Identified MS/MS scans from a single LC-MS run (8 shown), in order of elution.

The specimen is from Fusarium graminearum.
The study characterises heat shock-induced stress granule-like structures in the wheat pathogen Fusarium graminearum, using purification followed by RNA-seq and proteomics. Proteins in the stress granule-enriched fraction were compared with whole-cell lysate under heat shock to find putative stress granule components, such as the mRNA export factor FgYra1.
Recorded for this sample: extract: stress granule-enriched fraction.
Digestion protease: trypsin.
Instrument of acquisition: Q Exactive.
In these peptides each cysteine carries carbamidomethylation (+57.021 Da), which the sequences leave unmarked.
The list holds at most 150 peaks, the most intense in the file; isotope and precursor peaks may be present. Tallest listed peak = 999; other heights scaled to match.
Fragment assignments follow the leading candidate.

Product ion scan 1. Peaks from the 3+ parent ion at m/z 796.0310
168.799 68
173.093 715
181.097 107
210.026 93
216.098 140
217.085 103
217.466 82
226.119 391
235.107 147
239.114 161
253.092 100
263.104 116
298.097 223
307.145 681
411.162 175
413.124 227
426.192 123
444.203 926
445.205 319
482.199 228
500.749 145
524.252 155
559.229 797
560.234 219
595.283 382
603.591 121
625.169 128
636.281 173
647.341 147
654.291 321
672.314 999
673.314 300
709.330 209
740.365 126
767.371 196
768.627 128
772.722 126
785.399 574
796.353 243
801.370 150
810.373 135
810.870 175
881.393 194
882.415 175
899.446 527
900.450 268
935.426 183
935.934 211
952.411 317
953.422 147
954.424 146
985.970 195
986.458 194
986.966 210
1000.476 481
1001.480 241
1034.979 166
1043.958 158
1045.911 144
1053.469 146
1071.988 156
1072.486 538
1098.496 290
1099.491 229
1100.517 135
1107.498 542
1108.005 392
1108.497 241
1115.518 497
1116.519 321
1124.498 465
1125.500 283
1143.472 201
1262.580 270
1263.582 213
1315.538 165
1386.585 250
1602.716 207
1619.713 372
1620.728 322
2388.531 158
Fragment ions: 173.093: b2 | 216.098: int. TN | 226.119: b3-H2O | 235.107: int. DF-CO | 239.114: int. TH | 253.092: int. DH | 263.104: int. DF | 298.097: int. HC | 307.145: y2 | 411.162: int. GDTH | 413.124: int. DHC | 426.192: y3-H2O | 444.203: y3 | 445.205: y3 isotope | 500.749: y8 2+ | 559.229: y4 | 560.234: y4 isotope | 636.281: b13 2+ | 654.291: b7 | 672.314: y5 | 673.314: y5 isotope | 767.371: b8 | 785.399: y6 | 801.370: y14-H2O 2+ | 810.373: y14 2+ | 810.870: y14 2+ isotope | 882.415: y7-NH3 | 899.446: y7 | 900.450: y7 isotope | 935.426: y16 2+ | 935.934: y16 2+ isotope | 985.970: y17 2+ | 1000.476: y8 | 1001.480: y8 isotope | 1071.988: y19 2+ | 1098.496: y9-NH3 | 1099.491: y9-NH3 isotope | 1107.498: y20 2+ | 1108.005: y20 2+ isotope | 1108.497: y20 2+ 2nd isotope | 1115.518: y9 | 1116.519: y9 isotope | 1124.498: b12 | 1125.500: b12 isotope | 1262.580: y10 | 1263.582: y10 isotope | 1386.585: b14 | 1619.713: y14 | 1620.728: y14 isotope
Sequence: ATAGDTHLGGQDFDTNLLDHCK (99%)
Error: +2.4 ppm; Taxon: Gibberella zeae; Observed mass: 2385.071 Da; Order not fixed by the main ion series: A1-T2, G4-D5, G9-D12, C21-K22

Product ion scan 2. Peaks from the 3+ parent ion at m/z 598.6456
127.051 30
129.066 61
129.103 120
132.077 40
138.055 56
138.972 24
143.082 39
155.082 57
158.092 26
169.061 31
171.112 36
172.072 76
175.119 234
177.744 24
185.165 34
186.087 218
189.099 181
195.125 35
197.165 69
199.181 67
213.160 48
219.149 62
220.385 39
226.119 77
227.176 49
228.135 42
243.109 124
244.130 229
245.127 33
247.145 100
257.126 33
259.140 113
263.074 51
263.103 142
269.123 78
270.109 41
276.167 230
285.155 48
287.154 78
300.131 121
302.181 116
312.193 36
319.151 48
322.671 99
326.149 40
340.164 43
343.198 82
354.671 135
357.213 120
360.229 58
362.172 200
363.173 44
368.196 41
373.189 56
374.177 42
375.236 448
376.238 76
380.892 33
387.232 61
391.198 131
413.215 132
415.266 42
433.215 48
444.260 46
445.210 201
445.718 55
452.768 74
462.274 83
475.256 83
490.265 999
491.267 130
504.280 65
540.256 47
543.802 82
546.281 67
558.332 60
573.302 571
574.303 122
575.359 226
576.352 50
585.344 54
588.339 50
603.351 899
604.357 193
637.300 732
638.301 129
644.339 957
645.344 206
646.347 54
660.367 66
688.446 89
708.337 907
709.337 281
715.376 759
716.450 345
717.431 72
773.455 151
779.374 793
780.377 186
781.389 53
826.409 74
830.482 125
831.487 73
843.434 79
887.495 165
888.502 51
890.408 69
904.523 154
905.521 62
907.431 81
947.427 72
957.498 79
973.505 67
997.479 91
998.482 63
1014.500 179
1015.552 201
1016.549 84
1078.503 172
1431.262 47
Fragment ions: 143.082: int. AA | 158.092: y1-NH3 | 171.112: int. LG | 172.072: int. GGG | 175.119: y1 | 185.165: int. VI-CO | 186.087: int. GQ | 199.181: int. IL-CO | 213.160: int. VI | 219.149: int. FV-CO | 226.119: b2-H2O | 227.176: int. IL | 228.135: int. LGG | 243.109: int. GGQ | 244.130: b2 | 247.145: int. FV | 257.126: int. GQA | 259.140: y2-NH3 | 263.103: int. DF | 276.167: y2 | 285.155: int. LGGG | 287.154: y5-CH4SO 2+ | 300.131: int. GGGQ | 302.181: b5 2+ | 319.151: y5 2+ | 322.671: y6-CH4SO 2+ | 354.671: y6 2+ | 360.229: int. FVI | 362.172: int. DFV | 363.173: int. DFV isotope | 373.189: b3-H2O | 374.177: b3-NH3 | 375.236: y3 | 376.238: y3 isotope | 387.232: b7 2+ | 391.198: b3 | 445.210: y8-H2O 2+ | 462.274: a4 | 475.256: int. DFVI | 490.265: b4 | 491.267: b4 isotope | 543.802: b11 2+ | 573.302: y5-CH4SO | 574.303: y5-CH4SO isotope | 575.359: a5 | 585.344: b5-H2O | 603.351: b5 | 604.357: b5 isotope | 637.300: y5 | 638.301: y5 isotope | 644.339: y6-CH4SO | 645.344: y6-CH4SO isotope | 646.347: y6-CH4SO 2nd isotope | 708.337: y6 | 709.337: y6 isotope | 715.376: y7-CH4SO | 773.455: b7 | 779.374: y7 | 780.377: y7 isotope | 830.482: b8 | 831.487: b8 isotope | 843.434: y8-CH4SO | 887.495: b9 | 888.502: b9 isotope | 890.408: y8-NH3 | 907.431: y8 | 947.427: y9-NH3 | 1014.500: y11-CH4SO | 1015.552: b10 | 1016.549: b10 isotope | 1078.503: y11
Sequence: KDFVILGGGQAAM[+15.9949]DVTR (99%)
Error: +0.4 ppm; Taxon: Gibberella zeae; Observed mass: 1792.915 Da; Order not fixed by the main ion series: K1-D2, M13-D14

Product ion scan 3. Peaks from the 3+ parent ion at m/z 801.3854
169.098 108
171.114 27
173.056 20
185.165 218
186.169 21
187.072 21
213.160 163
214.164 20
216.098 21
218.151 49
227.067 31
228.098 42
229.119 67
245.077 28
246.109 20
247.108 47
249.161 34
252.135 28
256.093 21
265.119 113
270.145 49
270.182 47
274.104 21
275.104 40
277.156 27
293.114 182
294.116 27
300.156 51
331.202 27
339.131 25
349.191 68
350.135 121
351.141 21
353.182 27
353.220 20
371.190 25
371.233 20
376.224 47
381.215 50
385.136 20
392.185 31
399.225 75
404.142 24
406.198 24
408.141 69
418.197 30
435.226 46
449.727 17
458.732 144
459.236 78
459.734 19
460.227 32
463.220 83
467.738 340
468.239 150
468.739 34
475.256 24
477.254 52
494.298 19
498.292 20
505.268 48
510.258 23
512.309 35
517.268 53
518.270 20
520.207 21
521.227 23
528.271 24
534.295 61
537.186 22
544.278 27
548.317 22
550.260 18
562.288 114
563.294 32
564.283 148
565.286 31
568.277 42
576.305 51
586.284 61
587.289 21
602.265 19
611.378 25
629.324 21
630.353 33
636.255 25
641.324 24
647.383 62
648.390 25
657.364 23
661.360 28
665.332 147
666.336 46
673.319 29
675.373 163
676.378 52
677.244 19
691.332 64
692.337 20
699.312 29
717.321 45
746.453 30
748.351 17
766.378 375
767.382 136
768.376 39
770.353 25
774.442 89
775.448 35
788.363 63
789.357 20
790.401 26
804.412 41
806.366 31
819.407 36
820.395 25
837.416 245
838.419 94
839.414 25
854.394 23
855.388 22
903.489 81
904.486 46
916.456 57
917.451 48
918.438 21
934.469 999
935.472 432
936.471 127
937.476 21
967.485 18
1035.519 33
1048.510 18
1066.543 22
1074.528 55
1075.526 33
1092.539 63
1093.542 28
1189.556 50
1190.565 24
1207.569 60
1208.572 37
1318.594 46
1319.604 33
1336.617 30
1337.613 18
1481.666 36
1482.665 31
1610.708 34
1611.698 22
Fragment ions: 169.098: int. PA | 171.114: int. GL | 173.056: int. DG | 185.165: a2 | 186.169: a2 isotope | 187.072: int. EG | 213.160: b2 | 214.164: b2 isotope | 216.098: int. SQ | 218.151: y2 | 227.067: int. ED-H2O | 229.119: int. VE | 245.077: int. ED | 249.161: int. LY-CO | 252.135: int. TPA-H2O | 256.093: int. DGT-H2O | 265.119: int. YE-CO | 270.145: int. TPA | 270.182: int. GLV | 274.104: int. DGT | 275.104: int. YE-H2O | 277.156: int. LY | 293.114: int. YE | 294.116: int. YE isotope | 300.156: int. EGL | 349.191: y3 | 350.135: int. YEG | 351.141: int. YEG isotope | 376.224: b3 | 392.185: int. VEY | 399.225: int. EGLV | 406.198: int. LYE | 408.141: int. YED | 418.197: int. TTSQ | 458.732: y9-H2O 2+ | 459.236: y9-H2O 2+ isotope | 459.734: y9-H2O 2+ 2nd isotope | 460.227: y4-NH3 | 463.220: int. LYEG | 467.738: y9 2+ | 468.239: y9 2+ isotope | 468.739: y9 2+ 2nd isotope | 477.254: y4 | 505.268: b4 | 521.227: int. VEYE | 534.295: a5 | 537.186: int. EYED | 544.278: b5-H2O | 562.288: b5 | 563.294: b5 isotope | 564.283: y5 | 565.286: y5 isotope | 586.284: int. PATTSQ | 587.289: int. PATTSQ isotope | 647.383: a6 | 648.390: a6 isotope | 657.364: b6-H2O | 665.332: y6 | 666.336: y6 isotope | 675.373: b6 | 676.378: b6 isotope | 766.378: y7 | 767.382: y7 isotope | 774.442: b7 | 775.448: b7 isotope | 819.407: y8-H2O | 820.395: y8-NH3 | 837.416: y8 | 838.419: y8 isotope | 839.414: y8 2nd isotope | 903.489: b8 | 904.486: b8 isotope | 916.456: y9-H2O | 917.451: y9-H2O isotope | 934.469: y9 | 935.472: y9 isotope | 936.471: y9 2nd isotope | 937.476: y9 3rd isotope | 1035.519: y10 | 1066.543: b9 | 1074.528: y11-H2O | 1075.526: y11-H2O isotope | 1092.539: y11 | 1093.542: y11 isotope | 1189.556: y12-H2O | 1190.565: y12-H2O isotope | 1207.569: y12 | 1208.572: y12 isotope | 1318.594: y13-H2O | 1319.604: y13-H2O isotope | 1336.617: y13 | 1337.613: y13 isotope | 1481.666: y14-H2O | 1482.665: y14-H2O isotope | 1610.708: y15-H2O | 1611.698: y15-H2O isotope
Sequence: VLYEGLVEYEDGTPATTSQMAK (99%)
Error: -0.6 ppm; Taxon: Gibberella zeae; Observed mass: 2401.134 Da; Order not fixed by the main ion series: V1-L2, A21-K22

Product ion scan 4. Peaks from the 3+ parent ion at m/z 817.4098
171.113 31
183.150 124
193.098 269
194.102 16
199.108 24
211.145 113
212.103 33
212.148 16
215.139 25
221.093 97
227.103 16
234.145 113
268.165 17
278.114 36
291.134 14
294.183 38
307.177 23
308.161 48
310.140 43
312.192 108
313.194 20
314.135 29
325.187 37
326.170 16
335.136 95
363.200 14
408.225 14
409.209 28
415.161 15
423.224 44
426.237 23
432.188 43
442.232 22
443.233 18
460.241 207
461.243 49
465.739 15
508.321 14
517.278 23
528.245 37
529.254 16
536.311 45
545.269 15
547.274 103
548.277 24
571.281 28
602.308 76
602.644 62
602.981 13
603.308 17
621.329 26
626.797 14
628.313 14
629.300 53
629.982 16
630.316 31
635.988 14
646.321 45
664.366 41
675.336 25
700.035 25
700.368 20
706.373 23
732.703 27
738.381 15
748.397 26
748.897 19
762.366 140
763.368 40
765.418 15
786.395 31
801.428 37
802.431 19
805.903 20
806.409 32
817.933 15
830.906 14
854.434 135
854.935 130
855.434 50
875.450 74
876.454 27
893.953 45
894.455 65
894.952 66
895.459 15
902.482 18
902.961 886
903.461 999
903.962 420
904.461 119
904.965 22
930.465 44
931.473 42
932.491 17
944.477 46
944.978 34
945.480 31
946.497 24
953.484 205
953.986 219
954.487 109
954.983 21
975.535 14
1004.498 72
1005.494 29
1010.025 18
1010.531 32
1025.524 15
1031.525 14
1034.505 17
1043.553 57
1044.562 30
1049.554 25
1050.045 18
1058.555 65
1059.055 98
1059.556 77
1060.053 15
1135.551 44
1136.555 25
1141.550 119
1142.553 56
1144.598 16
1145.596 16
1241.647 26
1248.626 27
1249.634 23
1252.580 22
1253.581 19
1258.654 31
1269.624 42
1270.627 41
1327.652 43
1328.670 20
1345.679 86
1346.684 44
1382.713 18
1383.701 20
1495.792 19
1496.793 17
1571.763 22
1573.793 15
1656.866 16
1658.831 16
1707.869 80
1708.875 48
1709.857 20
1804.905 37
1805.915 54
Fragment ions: 171.113: int. TP-CO | 183.150: int. PL-CO | 193.098: a2 | 194.102: a2 isotope | 199.108: int. TP | 211.145: int. PL | 212.103: int. NP | 212.148: int. PL isotope | 215.139: int. LT | 221.093: b2 | 227.103: int. PE | 234.145: y2 | 278.114: int. YN | 294.183: int. PLT-H2O | 310.140: int. PPD | 312.192: int. PLT | 313.194: int. PLT isotope | 314.135: int. SPE | 325.187: int. NPL | 326.170: int. PDL | 335.136: b3 | 415.161: b4-NH3 | 423.224: int. PPDL | 426.237: int. NPLT | 432.188: b4 | 442.232: y4-H2O | 460.241: y4 | 461.243: y4 isotope | 517.278: a5 | 528.245: b5-NH3 | 529.254: b5-NH3 isotope | 536.311: int. PPDLL | 545.269: b5 | 547.274: y5 | 548.277: y5 isotope | 571.281: y10 2+ | 621.329: int. PLTPPD | 626.797: y11-NH3 2+ | 628.313: b6-H2O | 629.300: b6-NH3 | 646.321: b6 | 664.366: int. PPDLLQ | 675.336: y6 | 748.397: y13 2+ | 748.897: y13 2+ isotope | 762.366: y7 | 763.368: y7 isotope | 805.903: y14 2+ | 806.409: y14 2+ isotope | 854.434: y15 2+ | 854.935: y15 2+ isotope | 855.434: y15 2+ 2nd isotope | 875.450: y8 | 876.454: y8 isotope | 893.953: y16-H2O 2+ | 894.455: y16-NH3 2+ | 894.952: y16-NH3 2+ isotope | 895.459: y16-NH3 2+ 2nd isotope | 902.961: y16 2+ | 903.461: y16 2+ isotope | 903.962: y16 2+ 2nd isotope | 904.461: y16 2+ 3rd isotope | 944.477: y17-H2O 2+ | 944.978: y17-H2O 2+ isotope | 945.480: y17-H2O 2+ 2nd isotope | 953.484: y17 2+ | 953.986: y17 2+ isotope | 954.487: y17 2+ 2nd isotope | 954.983: y17 2+ 3rd isotope | 1004.498: y9 | 1005.494: y9 isotope | 1010.025: y18 2+ | 1010.531: y18 2+ isotope | 1049.554: y19-H2O 2+ | 1058.555: y19 2+ | 1059.055: y19 2+ isotope | 1059.556: y19 2+ 2nd isotope | 1060.053: y19 2+ 3rd isotope | 1141.550: y10 | 1142.553: y10 isotope | 1252.580: y11-NH3 | 1253.581: y11-NH3 isotope | 1269.624: y11 | 1270.627: y11 isotope | 1495.792: y13 | 1496.793: y13 isotope | 1707.869: y15 | 1708.875: y15 isotope | 1804.905: y16 | 1805.915: y16 isotope
Sequence: GYNPLTPPDLLQHEISQSPESK (99%)
Error: -2.0 ppm; Taxon: Gibberella zeae; Observed mass: 2449.208 Da; Order not fixed by the main ion series: G1-Y2, P19-E20, S21-K22

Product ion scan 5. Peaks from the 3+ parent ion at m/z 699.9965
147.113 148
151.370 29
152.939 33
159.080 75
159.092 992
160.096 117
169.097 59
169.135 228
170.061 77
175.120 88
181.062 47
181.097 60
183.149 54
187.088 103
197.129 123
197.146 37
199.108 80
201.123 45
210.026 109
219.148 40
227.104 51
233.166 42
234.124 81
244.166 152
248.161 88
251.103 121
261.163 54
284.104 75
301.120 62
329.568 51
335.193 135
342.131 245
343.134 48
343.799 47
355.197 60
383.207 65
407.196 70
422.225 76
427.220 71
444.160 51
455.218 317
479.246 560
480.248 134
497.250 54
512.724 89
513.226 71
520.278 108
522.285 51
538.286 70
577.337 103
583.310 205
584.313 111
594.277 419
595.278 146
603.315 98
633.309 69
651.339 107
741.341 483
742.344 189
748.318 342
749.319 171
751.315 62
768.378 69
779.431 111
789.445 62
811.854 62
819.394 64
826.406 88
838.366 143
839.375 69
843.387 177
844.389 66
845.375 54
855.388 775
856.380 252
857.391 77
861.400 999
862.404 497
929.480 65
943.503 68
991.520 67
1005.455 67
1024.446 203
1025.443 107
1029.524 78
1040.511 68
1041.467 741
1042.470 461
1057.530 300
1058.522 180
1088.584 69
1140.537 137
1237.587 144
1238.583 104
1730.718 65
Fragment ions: 147.113: y1 | 159.092: y3-H2O 2+ | 169.135: int. PV-CO | 197.129: int. PV | 199.108: int. PE-CO | 227.104: int. PE | 248.161: y2 | 251.103: a2 | 335.193: y3 | 342.131: int. PED | 343.134: int. PED isotope | 355.197: int. KPE | 383.207: int. PVW | 407.196: b3 | 422.225: y4 | 455.218: int. PEDL | 479.246: y5 | 480.248: y5 isotope | 497.250: int. PVWN | 512.724: y9-NH3 2+ | 513.226: y9-NH3 2+ isotope | 594.277: y6 | 595.278: y6 isotope | 651.339: int. PEDLPV | 741.341: y7 | 742.344: y7 isotope | 748.318: b6 | 749.319: b6 isotope | 838.366: y8-NH3 | 839.375: y8-NH3 isotope | 843.387: b7-H2O | 844.389: b7-H2O isotope | 855.388: y8 | 861.400: b7 | 862.404: b7 isotope | 1024.446: y9-NH3 | 1025.443: y9-NH3 isotope | 1029.524: a9 | 1041.467: y9 | 1042.470: y9 isotope | 1057.530: b9 | 1140.537: y10 | 1237.587: y11 | 1238.583: y11 isotope
Sequence: DYKPEDLPVWNFDGSSTK (99%)
Error: -0.7 ppm; Taxon: Gibberella zeae; Observed mass: 2096.968 Da; Order not fixed by the main ion series: D1-K3, P4-D6

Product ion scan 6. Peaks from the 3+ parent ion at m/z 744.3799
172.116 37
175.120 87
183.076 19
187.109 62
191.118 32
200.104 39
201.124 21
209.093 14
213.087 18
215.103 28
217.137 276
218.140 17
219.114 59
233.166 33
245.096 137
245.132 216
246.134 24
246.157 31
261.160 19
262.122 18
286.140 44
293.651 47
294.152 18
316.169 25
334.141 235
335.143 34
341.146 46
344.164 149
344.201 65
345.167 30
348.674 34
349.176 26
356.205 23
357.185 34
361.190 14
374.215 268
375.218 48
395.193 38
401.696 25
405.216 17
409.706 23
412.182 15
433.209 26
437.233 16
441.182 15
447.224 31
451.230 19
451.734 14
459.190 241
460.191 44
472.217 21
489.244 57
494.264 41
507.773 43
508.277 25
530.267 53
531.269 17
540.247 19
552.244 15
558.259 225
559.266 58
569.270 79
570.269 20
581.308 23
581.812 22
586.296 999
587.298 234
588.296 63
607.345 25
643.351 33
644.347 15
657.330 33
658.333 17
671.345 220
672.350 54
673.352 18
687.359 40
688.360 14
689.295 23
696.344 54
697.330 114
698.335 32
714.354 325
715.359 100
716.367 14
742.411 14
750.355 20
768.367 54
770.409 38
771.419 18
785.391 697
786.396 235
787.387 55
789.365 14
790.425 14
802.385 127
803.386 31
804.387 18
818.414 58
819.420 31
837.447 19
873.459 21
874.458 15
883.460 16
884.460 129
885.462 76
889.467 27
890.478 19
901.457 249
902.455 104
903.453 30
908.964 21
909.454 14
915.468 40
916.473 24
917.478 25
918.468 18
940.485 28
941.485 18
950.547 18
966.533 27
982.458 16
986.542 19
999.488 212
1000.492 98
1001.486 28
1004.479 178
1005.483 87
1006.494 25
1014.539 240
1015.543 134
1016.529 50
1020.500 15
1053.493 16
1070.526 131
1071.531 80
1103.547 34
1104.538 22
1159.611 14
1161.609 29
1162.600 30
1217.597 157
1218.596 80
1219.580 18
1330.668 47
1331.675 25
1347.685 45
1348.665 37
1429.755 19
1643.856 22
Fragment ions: 175.120: y1 | 187.109: int. VD-CO | 191.118: int. FA-CO | 200.104: int. AQ | 213.087: int. PD | 215.103: int. VD | 217.137: a2 | 218.140: a2 isotope | 219.114: int. FA | 233.166: int. IF-CO | 245.096: int. PM[+15.9949] | 245.132: b2 | 246.134: b2 isotope | 246.157: y2 | 261.160: int. IF | 286.140: int. ADV | 293.651: y5 2+ | 294.152: y5 2+ isotope | 334.141: int. FAD | 335.143: int. FAD isotope | 341.146: int. QPD | 344.164: int. VPM[+15.9949] | 344.201: b3 | 345.167: int. VPM[+15.9949] isotope | 348.674: y6-H2O 2+ | 349.176: y6-H2O 2+ isotope | 356.205: y3-H2O | 374.215: y3 | 375.218: y3 isotope | 412.182: int. AQPD | 433.209: int. FADV | 447.224: int. IFAD | 459.190: int. PM[+15.9949]VD | 460.191: int. PM[+15.9949]VD isotope | 472.217: y4-NH3 | 489.244: y4 | 558.259: int. PM[+15.9949]VDV | 559.266: int. PM[+15.9949]VDV isotope | 569.270: y5-NH3 | 570.269: y5-NH3 isotope | 586.296: y5 | 587.298: y5 isotope | 588.296: y5 2nd isotope | 657.330: y12-NH3 2+ | 671.345: int. PM[+15.9949]VDVI | 672.350: int. PM[+15.9949]VDVI isotope | 673.352: int. PM[+15.9949]VDVI 2nd isotope | 687.359: b6 | 688.360: b6 isotope | 696.344: y6-H2O | 697.330: y6-NH3 | 698.335: y6-NH3 isotope | 714.354: y6 | 715.359: y6 isotope | 716.367: y6 2nd isotope | 768.367: y7-NH3 | 785.391: y7 | 786.396: y7 isotope | 802.385: b7 | 803.386: b7 isotope | 804.387: b7 2nd isotope | 873.459: a8 | 874.458: a8 isotope | 884.460: y8 | 885.462: y8 isotope | 901.457: b8 | 902.455: b8 isotope | 903.453: b8 2nd isotope | 950.547: b9-CH4SO | 982.458: y9-NH3 | 986.542: a9 | 999.488: y9 | 1000.492: y9 isotope | 1014.539: b9 | 1015.543: b9 isotope | 1053.493: y10-NH3 | 1070.526: y10 | 1071.531: y10 isotope | 1161.609: b10 | 1217.597: y11 | 1218.596: y11 isotope | 1330.668: y12 | 1331.675: y12 isotope | 1429.755: y13 | 1643.856: y15
Sequence: MIVPM[+15.9949]VDVIFADVAQPDQAR (99%)
Error: +2.4 ppm; Taxon: Gibberella zeae; Observed mass: 2230.118 Da; Order not fixed by the main ion series: M1-I2, P4-M5

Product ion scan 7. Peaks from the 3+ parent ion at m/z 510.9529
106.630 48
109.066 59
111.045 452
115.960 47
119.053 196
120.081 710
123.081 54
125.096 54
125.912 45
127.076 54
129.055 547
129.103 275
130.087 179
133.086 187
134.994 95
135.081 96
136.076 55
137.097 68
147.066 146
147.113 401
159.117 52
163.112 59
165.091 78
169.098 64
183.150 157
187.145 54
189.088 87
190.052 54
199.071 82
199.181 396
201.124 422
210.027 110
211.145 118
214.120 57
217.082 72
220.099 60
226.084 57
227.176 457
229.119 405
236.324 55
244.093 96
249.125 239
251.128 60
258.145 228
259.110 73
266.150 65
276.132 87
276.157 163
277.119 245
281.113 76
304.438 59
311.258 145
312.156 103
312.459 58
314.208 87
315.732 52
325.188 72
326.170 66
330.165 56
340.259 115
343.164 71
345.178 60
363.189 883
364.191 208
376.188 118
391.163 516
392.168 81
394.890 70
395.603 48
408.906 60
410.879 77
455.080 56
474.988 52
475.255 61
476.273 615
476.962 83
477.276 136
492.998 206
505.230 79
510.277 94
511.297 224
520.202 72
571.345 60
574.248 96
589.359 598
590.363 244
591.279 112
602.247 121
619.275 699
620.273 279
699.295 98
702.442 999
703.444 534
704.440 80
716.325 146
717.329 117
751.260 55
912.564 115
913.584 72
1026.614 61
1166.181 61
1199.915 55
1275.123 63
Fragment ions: 120.081: imm(F) | 129.103: y1-H2O | 130.087: y1-NH3 | 147.113: y1 | 183.150: int. PL-CO | 189.088: int. SE-CO | 199.071: int. SE-H2O | 199.181: int. LI-CO | 201.124: a2 | 211.145: int. PL | 217.082: int. SE | 226.084: int. EN-H2O | 227.176: int. LI | 229.119: b2 | 244.093: int. EN | 249.125: int. EF-CO | 258.145: y2-H2O | 259.110: int. EF-H2O | 276.157: y2 | 277.119: int. EF | 312.156: int. LSE-H2O | 314.208: int. LLS | 325.188: int. NPL | 330.165: int. LSE | 340.259: int. LIL | 345.178: y3-H2O | 363.189: y3 | 364.191: y3 isotope | 376.188: b3 | 391.163: int. FEN | 392.168: int. FEN isotope | 476.273: y4 | 477.276: y4 isotope | 505.230: b4 | 520.202: int. EFEN | 571.345: y5-H2O | 589.359: y5 | 590.363: y5 isotope | 591.279: a5 | 602.247: b5-NH3 | 619.275: b5 | 620.273: b5 isotope | 699.295: b6-NH3 | 702.442: y6 | 703.444: y6 isotope | 716.325: b6 | 717.329: b6 isotope | 1026.614: y9
Sequence: VEFENPLILLSEK (99%)
Error: +1.8 ppm; Taxon: Gibberella zeae; Observed mass: 1529.837 Da; Order not fixed by the main ion series: V1-E2

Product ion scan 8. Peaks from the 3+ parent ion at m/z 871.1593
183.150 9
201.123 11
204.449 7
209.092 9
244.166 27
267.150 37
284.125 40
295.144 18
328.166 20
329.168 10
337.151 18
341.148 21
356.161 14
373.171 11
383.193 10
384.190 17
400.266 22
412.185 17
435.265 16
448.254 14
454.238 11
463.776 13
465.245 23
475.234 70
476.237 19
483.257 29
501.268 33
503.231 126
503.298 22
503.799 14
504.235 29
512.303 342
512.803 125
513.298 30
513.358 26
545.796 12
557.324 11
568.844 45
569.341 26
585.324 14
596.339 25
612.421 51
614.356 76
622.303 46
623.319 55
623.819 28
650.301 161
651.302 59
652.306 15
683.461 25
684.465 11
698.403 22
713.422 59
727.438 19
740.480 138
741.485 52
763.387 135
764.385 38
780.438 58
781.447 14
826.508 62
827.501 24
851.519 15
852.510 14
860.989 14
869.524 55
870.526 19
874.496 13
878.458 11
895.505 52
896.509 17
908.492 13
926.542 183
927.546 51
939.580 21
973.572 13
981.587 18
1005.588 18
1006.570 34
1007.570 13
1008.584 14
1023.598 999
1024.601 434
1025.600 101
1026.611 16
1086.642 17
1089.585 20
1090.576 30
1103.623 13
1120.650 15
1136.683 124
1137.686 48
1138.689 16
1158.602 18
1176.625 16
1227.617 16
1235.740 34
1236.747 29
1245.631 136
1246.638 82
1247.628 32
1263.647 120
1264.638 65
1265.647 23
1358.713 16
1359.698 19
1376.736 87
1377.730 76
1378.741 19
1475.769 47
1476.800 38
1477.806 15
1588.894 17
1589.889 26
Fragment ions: 201.123: int. SI | 209.092: b2 | 244.166: y2 | 267.150: int. FF-CO | 284.125: int. PGE | 295.144: int. FF | 328.166: a3 | 329.168: a3 isotope | 341.148: int. PGEG | 356.161: b3 | 373.171: int. PTSS | 400.266: y3 | 412.185: int. PGEGA | 435.265: y8 2+ | 463.776: y9 2+ | 475.234: a4 | 476.237: a4 isotope | 503.231: b4 | 503.298: y10-H2O 2+ | 503.799: y10-H2O 2+ isotope | 504.235: b4 isotope | 512.303: y10 2+ | 512.803: y10 2+ isotope | 513.358: y4 | 568.844: y11 2+ | 569.341: y11 2+ isotope | 585.324: int. PTSSIV | 612.421: y5 | 622.303: a5 | 623.319: b11-H2O 2+ | 623.819: b11-H2O 2+ isotope | 650.301: b5 | 651.302: b5 isotope | 652.306: b5 2nd isotope | 683.461: y6 | 684.465: y6 isotope | 740.480: y7 | 741.485: y7 isotope | 763.387: b6 | 764.385: b6 isotope | 851.519: y8-H2O | 852.510: y8-NH3 | 860.989: y17 2+ | 869.524: y8 | 870.526: y8 isotope | 926.542: y9 | 927.546: y9 isotope | 981.587: y19 2+ | 1005.588: y10-H2O | 1006.570: y10-NH3 | 1007.570: y10-NH3 isotope | 1023.598: y10 | 1024.601: y10 isotope | 1025.600: y10 2nd isotope | 1026.611: y10 3rd isotope | 1089.585: b9 | 1136.683: y11 | 1137.686: y11 isotope | 1138.689: y11 2nd isotope | 1158.602: b10-H2O | 1176.625: b10 | 1235.740: y12 | 1236.747: y12 isotope | 1245.631: b11-H2O | 1246.638: b11-H2O isotope | 1263.647: b11 | 1358.713: b12-H2O | 1359.698: b12-NH3 | 1376.736: b12 | 1377.730: b12 isotope | 1378.741: b12 2nd isotope | 1588.894: b14 | 1589.889: b14 isotope
Sequence: [-17.0265]-QPFFFLKPTSSIVLPGEGAVLRPK (99%)
Error: -0.5 ppm; Taxon: Gibberella zeae; Observed mass: 2610.456 Da; Order not fixed by the main ion series: Q1-P2, P8-T9, P23-K24